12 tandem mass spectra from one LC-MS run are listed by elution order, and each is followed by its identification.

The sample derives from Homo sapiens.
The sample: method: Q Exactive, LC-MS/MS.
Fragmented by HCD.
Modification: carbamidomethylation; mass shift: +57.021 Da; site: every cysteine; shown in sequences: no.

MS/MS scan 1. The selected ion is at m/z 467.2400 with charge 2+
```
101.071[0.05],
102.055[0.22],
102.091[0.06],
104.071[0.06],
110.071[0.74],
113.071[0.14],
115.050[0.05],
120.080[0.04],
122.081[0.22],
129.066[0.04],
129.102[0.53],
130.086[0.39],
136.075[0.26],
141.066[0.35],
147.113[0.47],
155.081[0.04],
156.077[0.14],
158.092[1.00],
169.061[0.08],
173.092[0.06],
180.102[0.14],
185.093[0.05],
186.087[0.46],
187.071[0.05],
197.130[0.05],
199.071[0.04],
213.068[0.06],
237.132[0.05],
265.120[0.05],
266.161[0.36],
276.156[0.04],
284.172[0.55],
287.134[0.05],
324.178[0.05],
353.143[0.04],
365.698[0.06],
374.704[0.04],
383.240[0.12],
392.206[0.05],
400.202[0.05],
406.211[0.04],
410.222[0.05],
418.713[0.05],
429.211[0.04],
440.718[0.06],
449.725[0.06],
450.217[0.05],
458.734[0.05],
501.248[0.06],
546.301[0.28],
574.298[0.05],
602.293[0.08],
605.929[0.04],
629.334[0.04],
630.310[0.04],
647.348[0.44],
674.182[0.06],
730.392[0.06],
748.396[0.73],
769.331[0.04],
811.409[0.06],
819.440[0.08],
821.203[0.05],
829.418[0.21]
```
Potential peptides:
  NATTYVHK (90%)
Monoisotopic mass: 932.4716 Da
Source protein: Mitochondrial import receptor subunit TOM70 (TOMM70, O94826)
Protein positions: 509-516
Fragment ions: 147.113 -> y1; 284.172 -> y2; 383.240 -> y3; 546.301 -> y4; 647.348 -> y5; 324.178 -> y5 2+; 748.396 -> y6; 374.704 -> y6 2+; 819.440 -> y7; 410.222 -> y7 2+; 186.087 -> b2; 287.134 -> b3; 129.102 -> y1-H2O; 130.086 -> y1-NH3; 266.161 -> y2-H2O; 629.334 -> y5-H2O; 730.392 -> y6-H2O; 365.698 -> y6-H2O 2+; 169.061 -> b2-NH3; 158.092 -> a2; 458.734 -> parent-NH3 2+; 155.081 -> internal AT-H2O; 173.092 -> internal AT; 237.132 -> internal VH; 265.120 -> internal TY; 501.248 -> internal TYVH; 110.071 -> immonium H; 136.075 -> immonium Y

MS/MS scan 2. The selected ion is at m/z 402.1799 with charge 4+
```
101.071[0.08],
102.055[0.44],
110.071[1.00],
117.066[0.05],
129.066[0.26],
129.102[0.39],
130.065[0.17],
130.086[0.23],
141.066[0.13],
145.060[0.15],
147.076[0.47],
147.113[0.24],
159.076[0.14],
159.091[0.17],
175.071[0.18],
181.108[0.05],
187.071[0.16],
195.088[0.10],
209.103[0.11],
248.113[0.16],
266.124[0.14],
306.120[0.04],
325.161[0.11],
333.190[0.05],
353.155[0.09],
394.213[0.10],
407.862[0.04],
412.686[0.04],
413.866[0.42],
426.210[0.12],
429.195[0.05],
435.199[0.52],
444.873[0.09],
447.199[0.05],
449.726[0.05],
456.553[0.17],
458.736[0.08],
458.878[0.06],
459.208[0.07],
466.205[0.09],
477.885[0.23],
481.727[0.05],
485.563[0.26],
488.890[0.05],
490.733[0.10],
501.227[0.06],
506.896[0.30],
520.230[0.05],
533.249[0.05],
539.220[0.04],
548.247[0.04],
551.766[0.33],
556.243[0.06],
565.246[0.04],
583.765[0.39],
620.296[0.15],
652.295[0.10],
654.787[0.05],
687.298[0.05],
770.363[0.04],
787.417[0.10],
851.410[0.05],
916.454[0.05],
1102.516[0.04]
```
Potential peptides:
  SSGAHGEEGSARM(+15.99)WK (90%)
Monoisotopic mass: 1604.7002 Da
Source protein: Cytochrome c oxidase subunit 6A1, mitochondrial (COX6A1, P12074)
Protein positions: 25-39
Fragment ions: 147.113 -> y1; 333.190 -> y2; 851.410 -> y7; 426.210 -> y7 2+; 490.733 -> y8 2+; 583.765 -> y10 2+; 652.295 -> y11 2+; 435.199 -> y11 3+; 458.878 -> y12 3+; 477.885 -> y13 3+; 506.896 -> y14 3+; 175.071 -> b2; 129.102 -> y1-H2O; 130.086 -> y1-NH3; 787.417 -> y7-CH4SO; 394.213 -> y7-CH4SO 2+; 458.736 -> y8-CH4SO 2+; 481.727 -> y8-H2O 2+; 551.766 -> y10-CH4SO 2+; 620.296 -> y11-CH4SO 2+; 147.076 -> a2; 101.071 -> internal GA-CO; 117.066 -> internal SG-CO; 129.066 -> internal GA; 141.066 -> internal SA-H2O; 145.060 -> internal SG; 159.076 -> internal SA; 181.108 -> internal AH-CO; 187.071 -> internal GE; 195.088 -> internal HG; 209.103 -> internal AH; 266.124 -> internal GAH; 353.155 -> internal SGAH; 102.055 -> immonium E; 110.071 -> immonium H; 159.091 -> immonium W

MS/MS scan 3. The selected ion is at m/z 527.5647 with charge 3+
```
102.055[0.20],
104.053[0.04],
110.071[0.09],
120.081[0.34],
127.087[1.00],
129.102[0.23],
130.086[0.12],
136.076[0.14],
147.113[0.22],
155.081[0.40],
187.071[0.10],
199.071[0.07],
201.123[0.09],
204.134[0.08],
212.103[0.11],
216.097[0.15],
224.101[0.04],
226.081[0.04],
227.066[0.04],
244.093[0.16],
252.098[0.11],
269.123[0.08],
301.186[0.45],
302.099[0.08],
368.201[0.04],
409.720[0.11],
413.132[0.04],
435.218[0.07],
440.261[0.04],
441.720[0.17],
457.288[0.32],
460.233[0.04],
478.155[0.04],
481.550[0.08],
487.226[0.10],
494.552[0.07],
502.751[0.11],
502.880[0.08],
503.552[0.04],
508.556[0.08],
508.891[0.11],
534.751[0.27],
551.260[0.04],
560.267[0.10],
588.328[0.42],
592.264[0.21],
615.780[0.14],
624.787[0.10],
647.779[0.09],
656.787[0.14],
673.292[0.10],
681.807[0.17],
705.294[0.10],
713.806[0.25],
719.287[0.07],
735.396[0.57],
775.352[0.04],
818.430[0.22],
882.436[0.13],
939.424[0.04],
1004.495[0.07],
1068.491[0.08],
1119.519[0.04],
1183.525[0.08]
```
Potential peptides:
  GPNEDGEM(+15.99)FMRPGK (99%)
Monoisotopic mass: 1579.6759 Da
Source protein: Cytochrome c1, heme protein, mitochondrial (CYC1, P08574)
Protein positions: 157-170
Fragment ions: 147.113 -> y1; 204.134 -> y2; 301.186 -> y3; 457.288 -> y4; 588.328 -> y5; 735.396 -> y6; 368.201 -> y6 2+; 882.436 -> y7; 441.720 -> y7 2+; 1068.491 -> y9; 534.751 -> y9 2+; 1183.525 -> y10; 592.264 -> y10 2+; 656.787 -> y11 2+; 713.806 -> y12 2+; 508.556 -> y13 3+; 155.081 -> b2; 269.123 -> b3; 129.102 -> y1-H2O; 130.086 -> y1-NH3; 440.261 -> y4-NH3; 818.430 -> y7-CH4SO; 409.720 -> y7-CH4SO 2+; 1004.495 -> y9-CH4SO; 502.751 -> y9-CH4SO 2+; 1119.519 -> y10-CH4SO; 560.267 -> y10-CH4SO 2+; 624.787 -> y11-CH4SO 2+; 647.779 -> y11-H2O 2+; 681.807 -> y12-CH4SO 2+; 705.294 -> y12-NH3 2+; 252.098 -> b3-NH3; 127.087 -> a2; 187.071 -> internal GE; 212.103 -> internal PN; 216.097 -> internal NE-CO; 226.081 -> internal NE-H2O; 244.093 -> internal NE; 302.099 -> internal EDG; 435.218 -> internal FMR; 102.055 -> immonium E; 104.053 -> immonium M; 120.081 -> immonium F; 508.891 -> y13 3+ isotope

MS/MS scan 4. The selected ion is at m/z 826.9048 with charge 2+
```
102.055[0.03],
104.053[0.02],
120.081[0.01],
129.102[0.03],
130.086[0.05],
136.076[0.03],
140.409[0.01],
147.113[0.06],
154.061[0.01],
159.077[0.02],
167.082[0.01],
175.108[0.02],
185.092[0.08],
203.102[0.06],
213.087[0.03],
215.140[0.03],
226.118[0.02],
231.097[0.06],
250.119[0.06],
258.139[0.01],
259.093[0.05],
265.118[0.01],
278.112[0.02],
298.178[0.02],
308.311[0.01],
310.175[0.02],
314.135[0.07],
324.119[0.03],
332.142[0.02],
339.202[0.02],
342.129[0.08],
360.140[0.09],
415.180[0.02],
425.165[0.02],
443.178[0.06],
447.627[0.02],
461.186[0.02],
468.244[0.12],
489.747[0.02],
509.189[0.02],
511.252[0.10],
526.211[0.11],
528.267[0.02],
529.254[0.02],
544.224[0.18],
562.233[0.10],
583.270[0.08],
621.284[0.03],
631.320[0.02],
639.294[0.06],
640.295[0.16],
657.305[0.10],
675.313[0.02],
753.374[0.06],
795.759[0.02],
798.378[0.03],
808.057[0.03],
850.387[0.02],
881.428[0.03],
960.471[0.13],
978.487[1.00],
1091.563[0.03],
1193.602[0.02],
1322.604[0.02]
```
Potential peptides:
  TTEETIPGALGN(+0.98)GTYK (99%)
Monoisotopic mass: 1651.7941 Da
Source protein: Hepatic sodium/bile acid cotransporter (SLC10A1, Q14973)
Protein positions: 325-340
Fragment ions: 147.113 -> y1; 310.175 -> y2; 468.244 -> y4; 583.270 -> y5; 640.295 -> y6; 753.374 -> y7; 881.428 -> y9; 978.487 -> y10; 489.747 -> y10 2+; 1091.563 -> y11; 203.102 -> b2; 332.142 -> b3; 461.186 -> b4; 562.233 -> b5; 675.313 -> b6; 129.102 -> y1-H2O; 130.086 -> y1-NH3; 960.471 -> y10-H2O; 185.092 -> b2-H2O; 314.135 -> b3-H2O; 443.178 -> b4-H2O; 544.224 -> b5-H2O; 657.305 -> b6-H2O; 175.108 -> a2; 159.077 -> internal GT; 213.087 -> internal TE-H2O; 215.140 -> internal TI; 226.118 -> internal PGA; 231.097 -> internal TE; 259.093 -> internal EE; 265.118 -> internal TY; 339.202 -> internal IPGA; 342.129 -> internal TEE-H2O; 360.140 -> internal TEE; 511.252 -> internal PGALGN(+0.98); 102.055 -> immonium E; 136.076 -> immonium Y

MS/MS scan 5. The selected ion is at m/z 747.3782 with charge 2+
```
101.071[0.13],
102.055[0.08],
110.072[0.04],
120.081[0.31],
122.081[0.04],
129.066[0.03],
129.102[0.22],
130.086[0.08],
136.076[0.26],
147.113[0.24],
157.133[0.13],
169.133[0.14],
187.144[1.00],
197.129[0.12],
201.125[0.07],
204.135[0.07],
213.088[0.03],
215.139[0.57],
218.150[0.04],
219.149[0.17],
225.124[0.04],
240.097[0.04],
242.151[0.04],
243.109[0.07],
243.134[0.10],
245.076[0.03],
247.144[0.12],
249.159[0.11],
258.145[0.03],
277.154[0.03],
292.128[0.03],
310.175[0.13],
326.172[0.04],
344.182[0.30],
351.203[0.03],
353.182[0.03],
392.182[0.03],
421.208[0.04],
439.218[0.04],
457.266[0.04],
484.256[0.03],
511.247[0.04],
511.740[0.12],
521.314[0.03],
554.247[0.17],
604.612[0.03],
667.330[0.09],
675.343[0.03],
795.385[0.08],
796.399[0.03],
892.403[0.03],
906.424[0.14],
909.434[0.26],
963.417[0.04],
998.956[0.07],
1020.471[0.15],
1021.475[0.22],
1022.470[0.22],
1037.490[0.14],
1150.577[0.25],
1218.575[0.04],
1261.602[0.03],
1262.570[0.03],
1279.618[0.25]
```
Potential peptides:
  TLELQNQLDEYK (99%)
Monoisotopic mass: 1492.7409 Da
Source protein: Cingulin-like protein 1 (CGNL1, Q0VF96)
Protein positions: 968-979
Fragment ions: 147.113 -> y1; 310.175 -> y2; 439.218 -> y3; 554.247 -> y4; 667.330 -> y5; 795.385 -> y6; 909.434 -> y7; 1037.490 -> y8; 1150.577 -> y9; 1279.618 -> y10; 215.139 -> b2; 344.182 -> b3; 457.266 -> b4; 129.102 -> y1-H2O; 130.086 -> y1-NH3; 421.208 -> y3-H2O; 892.403 -> y7-NH3; 1020.471 -> y8-NH3; 1261.602 -> y10-H2O; 197.129 -> b2-H2O; 326.172 -> b3-H2O; 187.144 -> a2; 225.124 -> internal LE-H2O; 242.151 -> internal LQ; 243.109 -> internal QN; 243.134 -> internal LE; 245.076 -> internal DE; 101.071 -> immonium Q; 102.055 -> immonium E; 136.076 -> immonium Y

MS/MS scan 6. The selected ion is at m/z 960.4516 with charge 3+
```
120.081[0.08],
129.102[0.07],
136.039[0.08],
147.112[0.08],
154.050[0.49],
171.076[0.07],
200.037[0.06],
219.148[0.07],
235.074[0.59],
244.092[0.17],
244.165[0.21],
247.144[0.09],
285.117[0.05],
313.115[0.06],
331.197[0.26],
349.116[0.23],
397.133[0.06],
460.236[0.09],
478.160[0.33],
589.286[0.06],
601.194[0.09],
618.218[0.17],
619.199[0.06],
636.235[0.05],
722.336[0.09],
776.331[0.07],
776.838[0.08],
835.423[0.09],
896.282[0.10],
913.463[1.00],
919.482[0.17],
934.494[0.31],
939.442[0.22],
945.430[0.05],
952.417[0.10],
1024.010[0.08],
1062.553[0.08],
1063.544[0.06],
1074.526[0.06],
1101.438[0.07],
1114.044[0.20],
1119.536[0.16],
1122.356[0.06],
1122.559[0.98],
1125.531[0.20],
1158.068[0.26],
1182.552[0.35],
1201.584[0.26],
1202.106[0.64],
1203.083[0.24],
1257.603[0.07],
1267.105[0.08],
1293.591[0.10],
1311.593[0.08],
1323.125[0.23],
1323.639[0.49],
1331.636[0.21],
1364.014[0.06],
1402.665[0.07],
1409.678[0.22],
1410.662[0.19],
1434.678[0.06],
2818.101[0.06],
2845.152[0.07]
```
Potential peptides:
  SM(+15.99)NESAPTGITDHIVQGPDPNLEESPK (99%)
Monoisotopic mass: 2878.3291 Da
Source protein: OCIA domain-containing protein 1 (OCIAD1, Q9NX40)
Protein positions: 167-193
Fragment ions: 147.112 -> y1; 244.165 -> y2; 331.197 -> y3; 460.236 -> y4; 589.286 -> y5; 913.463 -> y8; 1125.531 -> y10; 1182.552 -> y11; 1409.678 -> y13; 1122.559 -> y21 2+; 1158.068 -> y22 2+; 1201.584 -> y23 2+; 1323.125 -> y25 2+; 235.074 -> b2; 349.116 -> b3; 478.160 -> b4; 636.235 -> b6; 129.102 -> y1-H2O; 1293.591 -> y12-NH3; 1114.044 -> y21-NH3 2+; 1257.603 -> y24-NH3 2+; 171.076 -> b2-CH4SO; 285.117 -> b3-CH4SO; 618.218 -> b6-H2O; 619.199 -> b6-NH3; 776.838 -> b15-NH3 2+; 244.092 -> internal NE

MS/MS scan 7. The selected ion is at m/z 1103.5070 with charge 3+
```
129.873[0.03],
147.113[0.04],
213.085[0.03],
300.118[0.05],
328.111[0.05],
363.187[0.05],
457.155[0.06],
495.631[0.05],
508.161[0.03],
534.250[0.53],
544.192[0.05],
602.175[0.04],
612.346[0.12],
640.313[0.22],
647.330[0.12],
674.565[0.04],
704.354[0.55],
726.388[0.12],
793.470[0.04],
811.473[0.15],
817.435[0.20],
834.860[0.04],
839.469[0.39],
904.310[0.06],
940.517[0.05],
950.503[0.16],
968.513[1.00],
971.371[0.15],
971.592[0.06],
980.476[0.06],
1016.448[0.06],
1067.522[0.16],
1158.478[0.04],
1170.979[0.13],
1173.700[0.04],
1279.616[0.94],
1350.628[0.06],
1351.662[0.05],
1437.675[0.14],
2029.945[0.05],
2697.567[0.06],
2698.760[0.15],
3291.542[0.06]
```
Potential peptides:
  ELRNVNIEPDDESSSGESAPDSYIGIGNSEK (90%)
Monoisotopic mass: 3307.4964 Da
Source protein: Sodium-coupled neutral amino acid transporter 4 (SLC38A4, Q969I6)
Protein positions: 5-35
Fragment ions: 147.113 -> y1; 363.187 -> y3; 534.250 -> y5; 647.330 -> y6; 704.354 -> y7; 817.435 -> y8; 1067.522 -> y10; 1279.616 -> y12; 640.313 -> y12 2+; 1350.628 -> y13; 1437.675 -> y14; 1170.979 -> y23 2+; 612.346 -> b5; 726.388 -> b6; 839.469 -> b7; 968.513 -> b8; 950.503 -> b8-H2O; 834.860 -> b15-NH3 2+; 811.473 -> a7; 940.517 -> a8; 213.085 -> internal PD; 300.118 -> internal PDS; 328.111 -> internal PDD; 457.155 -> internal EPDD

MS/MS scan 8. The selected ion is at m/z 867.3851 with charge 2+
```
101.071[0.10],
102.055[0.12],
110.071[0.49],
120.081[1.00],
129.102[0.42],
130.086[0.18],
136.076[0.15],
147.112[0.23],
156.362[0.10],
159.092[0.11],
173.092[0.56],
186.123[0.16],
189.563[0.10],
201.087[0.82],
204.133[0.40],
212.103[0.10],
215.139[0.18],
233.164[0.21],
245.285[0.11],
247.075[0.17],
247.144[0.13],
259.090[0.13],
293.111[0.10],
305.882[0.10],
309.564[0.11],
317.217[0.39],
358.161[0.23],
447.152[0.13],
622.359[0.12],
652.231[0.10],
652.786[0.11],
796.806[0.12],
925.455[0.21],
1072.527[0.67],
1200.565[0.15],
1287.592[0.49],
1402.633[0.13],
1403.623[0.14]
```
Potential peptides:
  AEMDSQFDSTTGFLGK (99%)
Monoisotopic mass: 1732.7614 Da
Source protein: BET1 homolog (BET1, O15155)
Protein positions: 65-80
Fragment ions: 147.112 -> y1; 204.133 -> y2; 317.217 -> y3; 622.359 -> y6; 925.455 -> y9; 1072.527 -> y10; 1402.633 -> y13; 201.087 -> b2; 447.152 -> b4; 129.102 -> y1-H2O; 130.086 -> y1-NH3; 186.123 -> y2-H2O; 173.092 -> a2; 247.075 -> internal MD; 101.071 -> immonium Q; 102.055 -> immonium E; 120.081 -> immonium F

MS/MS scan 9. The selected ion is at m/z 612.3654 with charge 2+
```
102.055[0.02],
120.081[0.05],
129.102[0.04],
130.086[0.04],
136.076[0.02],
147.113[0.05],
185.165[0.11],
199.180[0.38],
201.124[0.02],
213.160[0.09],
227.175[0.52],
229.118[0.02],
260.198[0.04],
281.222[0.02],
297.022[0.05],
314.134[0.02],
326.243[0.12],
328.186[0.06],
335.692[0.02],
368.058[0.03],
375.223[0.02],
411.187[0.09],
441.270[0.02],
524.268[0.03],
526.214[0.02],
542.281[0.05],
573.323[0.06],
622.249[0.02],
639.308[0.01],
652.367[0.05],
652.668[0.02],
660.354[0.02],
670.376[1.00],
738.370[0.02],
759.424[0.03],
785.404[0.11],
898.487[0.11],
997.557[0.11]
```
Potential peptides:
  ILVLDPPTDLK (99%)
Monoisotopic mass: 1222.7173 Da
Source protein: Vesicle-associated membrane protein-associated protein A (VAPA, Q9P0L0)
Protein positions: 14-24
Fragment ions: 147.113 -> y1; 260.198 -> y2; 375.223 -> y3; 573.323 -> y5; 670.376 -> y6; 335.692 -> y6 2+; 785.404 -> y7; 898.487 -> y8; 997.557 -> y9; 227.175 -> b2; 326.243 -> b3; 129.102 -> y1-H2O; 130.086 -> y1-NH3; 652.367 -> y6-H2O; 199.180 -> a2; 185.165 -> internal LV-CO; 201.124 -> internal LD-CO; 213.160 -> internal LV; 229.118 -> internal LD; 314.134 -> internal PTD; 328.186 -> internal VLD; 411.187 -> internal DPPT; 441.270 -> internal LVLD; 524.268 -> internal PPTDL

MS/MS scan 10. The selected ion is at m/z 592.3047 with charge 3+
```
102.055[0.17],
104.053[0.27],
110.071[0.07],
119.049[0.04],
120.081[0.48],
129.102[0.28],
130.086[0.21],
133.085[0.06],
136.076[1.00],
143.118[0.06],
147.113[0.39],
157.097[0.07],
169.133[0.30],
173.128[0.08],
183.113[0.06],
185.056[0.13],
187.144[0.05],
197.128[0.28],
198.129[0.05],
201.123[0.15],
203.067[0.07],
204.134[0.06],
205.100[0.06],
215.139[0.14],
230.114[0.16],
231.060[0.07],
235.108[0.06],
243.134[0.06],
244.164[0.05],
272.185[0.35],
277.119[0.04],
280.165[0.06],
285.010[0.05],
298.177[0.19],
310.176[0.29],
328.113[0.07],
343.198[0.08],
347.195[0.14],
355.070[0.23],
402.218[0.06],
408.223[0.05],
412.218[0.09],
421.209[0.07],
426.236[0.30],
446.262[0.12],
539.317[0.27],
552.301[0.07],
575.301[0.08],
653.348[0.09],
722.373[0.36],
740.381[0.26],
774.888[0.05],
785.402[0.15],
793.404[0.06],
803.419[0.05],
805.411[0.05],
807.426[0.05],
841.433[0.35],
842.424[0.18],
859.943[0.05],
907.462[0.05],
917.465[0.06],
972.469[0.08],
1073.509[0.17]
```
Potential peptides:
  PVTQLYTMTSTLEYK (99%)
Monoisotopic mass: 1773.8859 Da
Source protein: CD166 antigen (ALCAM, Q13740)
Protein positions: 194-208
Fragment ions: 147.113 -> y1; 310.176 -> y2; 552.301 -> y4; 653.348 -> y5; 740.381 -> y6; 841.433 -> y7; 972.469 -> y8; 1073.509 -> y9; 197.128 -> b2; 298.177 -> b3; 426.236 -> b4; 539.317 -> b5; 803.419 -> b7; 129.102 -> y1-H2O; 130.086 -> y1-NH3; 421.209 -> y3-H2O; 722.373 -> y6-H2O; 412.218 -> y7-H2O 2+; 280.165 -> b3-H2O; 408.223 -> b4-H2O; 169.133 -> a2; 173.128 -> internal VT-CO; 183.113 -> internal VT-H2O; 187.144 -> internal TL-CO; 201.123 -> internal VT; 215.139 -> internal TL; 230.114 -> internal TQ; 243.134 -> internal LE; 343.198 -> internal TQL; 102.055 -> immonium E; 104.053 -> immonium M; 136.076 -> immonium Y; 198.129 -> b2 isotope

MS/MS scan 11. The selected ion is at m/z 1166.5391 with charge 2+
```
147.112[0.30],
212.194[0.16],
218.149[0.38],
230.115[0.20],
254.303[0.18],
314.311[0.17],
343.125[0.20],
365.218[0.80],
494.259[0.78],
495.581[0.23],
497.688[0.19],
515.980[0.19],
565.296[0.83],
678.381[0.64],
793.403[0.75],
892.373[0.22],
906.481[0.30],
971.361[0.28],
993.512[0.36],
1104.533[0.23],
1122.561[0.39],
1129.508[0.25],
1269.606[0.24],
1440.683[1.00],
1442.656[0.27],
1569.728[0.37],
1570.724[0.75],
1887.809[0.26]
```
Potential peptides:
  AASSQGNFEGNFESLDLAEFAK (99%)
Monoisotopic mass: 2331.0655 Da
Source protein: FUN14 domain-containing protein 2 (FUNDC2, Q9BWH2)
Protein positions: 40-61
Fragment ions: 147.112 -> y1; 218.149 -> y2; 365.218 -> y3; 494.259 -> y4; 565.296 -> y5; 678.381 -> y6; 793.403 -> y7; 906.481 -> y8; 993.512 -> y9; 1122.561 -> y10; 1269.606 -> y11; 1440.683 -> y13; 1569.728 -> y14; 230.115 -> b3; 892.373 -> b9; 1104.533 -> y10-H2O

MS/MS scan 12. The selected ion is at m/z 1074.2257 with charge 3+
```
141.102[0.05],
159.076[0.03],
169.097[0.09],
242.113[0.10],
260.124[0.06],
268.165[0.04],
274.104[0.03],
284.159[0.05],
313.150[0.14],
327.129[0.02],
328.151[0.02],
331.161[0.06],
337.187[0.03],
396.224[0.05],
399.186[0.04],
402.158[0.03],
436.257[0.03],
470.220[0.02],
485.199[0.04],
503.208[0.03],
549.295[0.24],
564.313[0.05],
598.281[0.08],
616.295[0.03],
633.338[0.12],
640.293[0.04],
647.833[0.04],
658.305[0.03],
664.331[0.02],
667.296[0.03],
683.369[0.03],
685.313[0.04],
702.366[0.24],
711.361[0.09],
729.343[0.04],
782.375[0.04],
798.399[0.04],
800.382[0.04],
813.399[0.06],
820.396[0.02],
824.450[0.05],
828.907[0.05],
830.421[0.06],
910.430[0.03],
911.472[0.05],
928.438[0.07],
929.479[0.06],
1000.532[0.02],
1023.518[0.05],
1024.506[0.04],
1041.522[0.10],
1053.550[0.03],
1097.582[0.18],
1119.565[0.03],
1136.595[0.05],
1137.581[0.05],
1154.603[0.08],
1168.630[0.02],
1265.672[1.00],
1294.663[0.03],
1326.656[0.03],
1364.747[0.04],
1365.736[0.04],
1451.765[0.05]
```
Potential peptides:
  SATAPTEAAQIISAAGDTLSVPAPAVQPEESLK (99%)
Monoisotopic mass: 3219.6511 Da
Source protein: MICOS complex subunit MIC60 (IMMT, Q16891)
Protein positions: 138-170
Fragment ions: 702.366 -> y6; 830.421 -> y7; 1000.532 -> y9; 1097.582 -> y10; 549.295 -> y10 2+; 1168.630 -> y11; 1265.672 -> y12; 633.338 -> y12 2+; 1364.747 -> y13; 1451.765 -> y14; 159.076 -> b2; 260.124 -> b3; 331.161 -> b4; 658.305 -> b7; 729.343 -> b8; 800.382 -> b9; 928.438 -> b10; 1041.522 -> b11; 1154.603 -> b12; 813.399 -> y7-NH3; 911.472 -> y8-H2O; 824.450 -> y16-H2O 2+; 242.113 -> b3-H2O; 313.150 -> b4-H2O; 640.293 -> b7-H2O; 782.375 -> b9-H2O; 910.430 -> b10-H2O; 1023.518 -> b11-H2O; 1024.506 -> b11-NH3; 1136.595 -> b12-H2O; 1137.581 -> b12-NH3; 1294.663 -> b14-H2O; 141.102 -> internal AP-CO; 169.097 -> internal AP; 268.165 -> internal VPA; 274.104 -> internal GDT; 284.159 -> internal SVP; 328.151 -> internal PTE; 337.187 -> internal PAPA; 396.224 -> internal PAVQ; 399.186 -> internal APTE; 436.257 -> internal PAPAV; 470.220 -> internal PTEAA; 564.313 -> internal PAPAVQ; 598.281 -> internal PTEAAQ